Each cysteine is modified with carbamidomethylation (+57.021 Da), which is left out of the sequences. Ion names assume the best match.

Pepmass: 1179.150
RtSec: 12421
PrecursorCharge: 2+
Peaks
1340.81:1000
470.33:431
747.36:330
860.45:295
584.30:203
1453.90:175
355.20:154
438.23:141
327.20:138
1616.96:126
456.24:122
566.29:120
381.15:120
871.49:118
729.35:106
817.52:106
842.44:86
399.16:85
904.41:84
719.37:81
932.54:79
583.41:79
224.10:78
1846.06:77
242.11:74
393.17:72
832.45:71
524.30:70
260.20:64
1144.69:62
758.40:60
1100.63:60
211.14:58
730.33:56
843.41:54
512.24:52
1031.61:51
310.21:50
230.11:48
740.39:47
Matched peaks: y2 +LK 260.20, y4 +PL 470.33, y5 +L 583.41, y7 +SF 817.52, y8 +D 932.54, y9 +V 1031.61, y10 +L 1144.69, y12 +PV 1340.81, y13 +I 1453.90, y14 +Y 1616.96, y16 +TQ 1846.06, y20++ 1100.63, b4 399.16, b5 +L 512.24, b8 +TQY 904.41, b4-H2O 381.15, internal IP 211.14, internal PSG-H2O 224.10, internal TQ 230.11, internal PSG 242.11, internal IPV 310.21, internal PSGL 355.20, internal TQY 393.17, internal PSGLT 456.24, internal PVLVD 524.30, internal PSGLTQ 584.30
Candidates:
  [Carbamyl]-NPSGLTQYIPVLVDSFLPLLK, 99%
Intensity explained: 68% | Backbone bonds with an ion: 13 of 20 | Protein match: Stalled ribosome sensor GCN1 (GCN1, Q92616) | Location: 869-889 | Organism: Homo sapiens | Neutral mass: 2356.285 Da | Order taken from the database: P2-G4, T6-Q7, P10-V11, S15-F16, P18-L19, L20-K21

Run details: Sample source (organism): Homo sapiens. Experimental condition: run type: fraction series; strain: HEK293; material: cells; dose: 1 mg peptide; fraction: 01. Enzymatic digestion was performed using trypsin. The experiment used HCD for fragmentation.